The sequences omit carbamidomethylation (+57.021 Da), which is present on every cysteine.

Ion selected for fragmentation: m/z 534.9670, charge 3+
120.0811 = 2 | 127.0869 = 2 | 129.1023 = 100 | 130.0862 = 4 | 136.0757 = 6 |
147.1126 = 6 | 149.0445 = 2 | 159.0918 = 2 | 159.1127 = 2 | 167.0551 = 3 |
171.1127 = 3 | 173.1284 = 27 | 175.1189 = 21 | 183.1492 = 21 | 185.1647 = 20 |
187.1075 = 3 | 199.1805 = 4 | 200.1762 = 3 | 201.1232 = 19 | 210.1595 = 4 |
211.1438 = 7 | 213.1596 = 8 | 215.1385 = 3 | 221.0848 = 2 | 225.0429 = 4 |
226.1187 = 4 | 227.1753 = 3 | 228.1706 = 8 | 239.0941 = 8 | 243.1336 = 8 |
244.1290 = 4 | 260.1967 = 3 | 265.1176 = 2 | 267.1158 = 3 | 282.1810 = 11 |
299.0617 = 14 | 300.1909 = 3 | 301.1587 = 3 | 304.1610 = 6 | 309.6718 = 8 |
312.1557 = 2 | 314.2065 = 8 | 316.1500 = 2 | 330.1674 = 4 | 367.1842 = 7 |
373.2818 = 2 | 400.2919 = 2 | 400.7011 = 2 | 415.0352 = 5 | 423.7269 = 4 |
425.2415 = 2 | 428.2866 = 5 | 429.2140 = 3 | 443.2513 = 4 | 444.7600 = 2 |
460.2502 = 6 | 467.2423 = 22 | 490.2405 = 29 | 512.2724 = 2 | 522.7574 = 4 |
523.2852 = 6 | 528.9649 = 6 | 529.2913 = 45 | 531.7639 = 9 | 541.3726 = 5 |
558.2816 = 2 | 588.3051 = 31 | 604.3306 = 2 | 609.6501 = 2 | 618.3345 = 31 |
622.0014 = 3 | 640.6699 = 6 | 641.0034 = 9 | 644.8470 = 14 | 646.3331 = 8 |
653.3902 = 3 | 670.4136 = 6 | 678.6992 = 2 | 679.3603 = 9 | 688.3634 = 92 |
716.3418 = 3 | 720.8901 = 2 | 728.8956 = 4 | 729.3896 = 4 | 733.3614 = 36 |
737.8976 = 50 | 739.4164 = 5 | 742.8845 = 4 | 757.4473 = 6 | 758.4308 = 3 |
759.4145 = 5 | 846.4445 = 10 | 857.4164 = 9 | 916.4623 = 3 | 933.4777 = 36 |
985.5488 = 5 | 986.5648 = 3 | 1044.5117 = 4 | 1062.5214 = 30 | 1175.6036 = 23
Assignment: KVSILESLDKWER, very high
Modified residues: none; Elemental formula: C72H119N19O22; Error: +0.9 ppm; Matched intensity: 69%; Bonds covered: 12 of 12; Protein match: cAMP-dependent protein kinase type I-alpha regulatory subunit (PRKAR1A, P10644); Precursor neutral mass: 1601.879 Da; Stretches of unproven order: none
Fragment assignments:
  159.0918 imm. W
  159.1127 VS-CO internal
  173.1284 SI-CO internal
  175.1189 y1
  187.1075 VS internal
  199.1805 IL-CO internal
  200.1762 a2
  201.1232 SI internal
  210.1595 b2-H2O
  211.1438 b2-NH3
  215.1385 LE-CO internal
  227.1753 IL internal
  228.1706 b2
  243.1336 LE internal
  244.1290 DK internal
  282.1810 VSI-H2O internal
  300.1909 VSI internal
  301.1587 y4-NH3++
  304.1610 y2
  309.6718 y4++
  312.1557 LES-H2O internal
  314.2065 SIL internal
  316.1500 SLD internal
  330.1674 LES internal
  367.1842 y5++
  400.2919 a4
  423.7269 y6++
  428.2866 b4
  443.2513 SILE internal
  467.2423 y7++
  490.2405 y3
  522.7574 y8-H2O++
  528.9649 precursor-H2O+++
  529.2913 precursor-NH3+++
  531.7639 y8++
  541.3726 b5
  588.3051 y9++
  618.3345 y4
  644.8470 y10++
  653.3902 b6-NH3
  670.4136 b6
  679.3603 y11-H2O++
  688.3634 y11++
  716.3418 y5-NH3
  728.8956 y12-H2O++
  729.3896 y12-NH3++
  733.3614 y5
  737.8976 y12++
  757.4473 b7
  846.4445 y6
  933.4777 y7
  985.5488 b9
  1044.5117 y8-H2O
  1062.5214 y8
  1175.6036 y9

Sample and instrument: Source species: Homo sapiens. Precursors were fragmented using HCD.